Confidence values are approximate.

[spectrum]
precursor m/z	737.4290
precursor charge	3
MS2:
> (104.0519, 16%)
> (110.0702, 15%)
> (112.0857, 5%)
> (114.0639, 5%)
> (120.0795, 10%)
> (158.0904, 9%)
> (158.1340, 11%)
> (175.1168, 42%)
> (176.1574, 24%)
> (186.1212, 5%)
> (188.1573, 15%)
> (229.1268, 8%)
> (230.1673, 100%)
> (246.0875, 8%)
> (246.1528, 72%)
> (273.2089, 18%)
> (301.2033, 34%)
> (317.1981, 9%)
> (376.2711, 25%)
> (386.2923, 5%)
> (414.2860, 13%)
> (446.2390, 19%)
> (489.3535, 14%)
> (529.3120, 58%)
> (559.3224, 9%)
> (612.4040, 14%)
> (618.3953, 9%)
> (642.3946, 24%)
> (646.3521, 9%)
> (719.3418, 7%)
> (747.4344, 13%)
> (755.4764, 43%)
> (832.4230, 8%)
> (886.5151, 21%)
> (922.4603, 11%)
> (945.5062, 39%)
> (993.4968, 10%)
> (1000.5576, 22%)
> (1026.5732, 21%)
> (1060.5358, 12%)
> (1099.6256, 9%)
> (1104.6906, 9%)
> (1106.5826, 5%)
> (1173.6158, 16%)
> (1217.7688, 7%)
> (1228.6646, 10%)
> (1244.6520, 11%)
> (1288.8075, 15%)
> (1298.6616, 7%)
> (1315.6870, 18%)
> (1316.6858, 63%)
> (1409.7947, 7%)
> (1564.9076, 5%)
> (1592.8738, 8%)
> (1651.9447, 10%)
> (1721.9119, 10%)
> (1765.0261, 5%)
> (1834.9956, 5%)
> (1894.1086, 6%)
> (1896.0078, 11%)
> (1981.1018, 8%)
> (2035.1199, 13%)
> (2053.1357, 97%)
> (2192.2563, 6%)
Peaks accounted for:
376.2711 y1 +K[TMT6plex]
489.3535 y2 +L
618.3953 y3 +E
747.4344 y4 +E
1104.6906 y5 +K[TMT6plex]
1217.7688 y6 +L
1288.8075 y7 +A
1564.9076 y9 +FE
1651.9447 y10 +S
1765.0261 y11 +L
317.1981 b1 +[TMT6plex]-S
446.2390 b2 +E
559.3224 b3 +L
646.3521 b4 +S
922.4603 b6 +FE
993.4968 b7 +A
1106.5826 b8 +L
1592.8738 b10 +K[TMT6plex]E
1721.9119 b11 +E
1834.9956 b12 +L
120.0795 immonium F
230.1673 intact tag
Top hit: [TMT6plex]-SELSFEALK[TMT6plex]EELK[TMT6plex]
How sure: 99%
Molecular formula: C92[13C]12H171N18[15N]3O30
Theoretical neutral mass: 2209.2814 Da
Error: -7.4 ppm
Intensity explained: 27%
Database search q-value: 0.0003
Protein: ADF-H domain-containing protein (NEMVEDRAFT_v1g236923, A7S4X7)
Position in protein: 125-137
Organism: Nematostella vectensis

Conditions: Material from Nematostella vectensis was analysed. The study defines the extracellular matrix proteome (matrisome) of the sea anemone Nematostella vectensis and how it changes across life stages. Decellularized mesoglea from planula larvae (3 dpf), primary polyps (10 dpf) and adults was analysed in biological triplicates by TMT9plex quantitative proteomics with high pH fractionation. Sample details: material: decellularized mesoglea (extracellular matrix). Enzymatic digestion was performed using trypsin. Instrument | Q Exactive.